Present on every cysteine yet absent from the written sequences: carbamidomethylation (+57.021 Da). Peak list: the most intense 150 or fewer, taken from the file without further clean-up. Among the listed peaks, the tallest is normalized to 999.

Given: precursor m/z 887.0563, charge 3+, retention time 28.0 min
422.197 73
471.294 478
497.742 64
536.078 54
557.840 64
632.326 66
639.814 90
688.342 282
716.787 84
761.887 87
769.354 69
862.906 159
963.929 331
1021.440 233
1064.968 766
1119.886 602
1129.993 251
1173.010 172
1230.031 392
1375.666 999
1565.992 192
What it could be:
1) SINSESDSDSDFPHENQQGNPGLGK, 0.90
Share of listed intensity explained: 72% | Cleavages seen: 10 of 24 | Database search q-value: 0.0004
Peak identities: 471.294 (y5), 639.814 (y12++), 688.342 (y13++), 761.887 (y14++), 862.906 (y16++), 963.929 (y18++), 1021.440 (y19++), 1064.968 (y20++), 1173.010 (y22++), 1230.031 (y23++), 1375.666 (y13)

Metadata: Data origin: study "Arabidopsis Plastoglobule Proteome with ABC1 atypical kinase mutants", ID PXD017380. Sample: Arabidopsis thaliana. Conditions of this sample: strain: Col-0; time: 2.5 weeks growth; medium: soil, 16 hour photoperiod. Peptides were produced with trypsin as the protease. Measurements were performed with Q Exactive as the instrument.